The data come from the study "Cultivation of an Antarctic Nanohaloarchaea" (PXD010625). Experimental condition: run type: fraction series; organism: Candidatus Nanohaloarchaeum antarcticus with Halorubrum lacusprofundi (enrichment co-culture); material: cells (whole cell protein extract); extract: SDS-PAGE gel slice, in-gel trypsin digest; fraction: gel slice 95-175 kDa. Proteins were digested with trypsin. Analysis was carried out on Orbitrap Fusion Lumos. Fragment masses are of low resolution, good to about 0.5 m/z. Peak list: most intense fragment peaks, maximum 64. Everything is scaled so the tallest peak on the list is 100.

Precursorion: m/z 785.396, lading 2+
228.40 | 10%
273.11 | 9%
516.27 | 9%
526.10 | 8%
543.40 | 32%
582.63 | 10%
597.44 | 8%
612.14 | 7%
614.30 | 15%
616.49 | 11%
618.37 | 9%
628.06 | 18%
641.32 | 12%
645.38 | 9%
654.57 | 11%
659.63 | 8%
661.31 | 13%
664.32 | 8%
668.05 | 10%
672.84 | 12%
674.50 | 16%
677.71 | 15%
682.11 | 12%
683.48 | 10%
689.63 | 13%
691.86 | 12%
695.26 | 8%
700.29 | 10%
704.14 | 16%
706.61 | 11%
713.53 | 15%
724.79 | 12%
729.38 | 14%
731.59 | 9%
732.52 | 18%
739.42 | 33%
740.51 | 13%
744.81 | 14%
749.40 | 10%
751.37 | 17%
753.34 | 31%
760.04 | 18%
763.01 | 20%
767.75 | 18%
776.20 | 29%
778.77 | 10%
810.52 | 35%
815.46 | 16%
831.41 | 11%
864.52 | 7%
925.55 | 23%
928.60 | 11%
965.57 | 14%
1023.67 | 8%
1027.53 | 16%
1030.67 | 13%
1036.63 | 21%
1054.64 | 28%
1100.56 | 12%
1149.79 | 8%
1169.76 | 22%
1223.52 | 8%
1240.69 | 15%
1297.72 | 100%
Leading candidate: (cam)-SKGADEDAPVPVTAR
Reliability: leaning
Competing matches: SK(cam)GADEDAPVPVTAR, doubtful
Measured neutral mass: 1568.777 Da
Annotated peaks (first sequence): b2 273.11, b5 516.27, y5 543.40, b6 645.38, y14(2+) 713.53, y7 739.42, y7+i 740.51, y8 810.52, b8 831.41, y9 925.55, b9 928.60, b10 1027.53, y10-H2O 1036.63, y10 1054.64, y11 1169.76, y12 1240.69, y13 1297.72